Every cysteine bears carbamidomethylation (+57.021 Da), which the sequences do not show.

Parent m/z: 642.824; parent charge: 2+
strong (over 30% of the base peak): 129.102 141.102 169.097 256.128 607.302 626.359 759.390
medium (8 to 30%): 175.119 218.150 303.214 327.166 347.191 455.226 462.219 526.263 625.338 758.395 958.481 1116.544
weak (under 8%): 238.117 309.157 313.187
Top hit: APSAAQPSIDEKA
Probability correct: 99%
Chemical formula: C54H89N15O21
Calculated monoisotopic mass: 1283.6357 Da
Share of listed intensity explained: 65%
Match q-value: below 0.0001
Taxon: Pseudomonas putida
Marked peaks: a2 141.102; b2 169.097; y2 218.150; b3-H2O 238.117; b3 256.128; b4-H2O 309.157; b4 327.166; y3 347.191; int(PSAAQ) 455.226; y4 462.219; b6 526.263; y12²⁺ 607.302; y7 759.390; y9 958.481; y11 1116.544

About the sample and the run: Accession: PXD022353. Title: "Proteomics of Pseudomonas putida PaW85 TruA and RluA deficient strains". The analysed material came from Pseudomonas putida KT2440. The sample: strain: PaW85 (KT2440 isogenic); material: whole cells; genotype: rluA deletion; medium: M9 glucose + casamino acids; time: mid-log phase. The proteins underwent trypsin digestion. The instrument in this experiment was LTQ Orbitrap XL.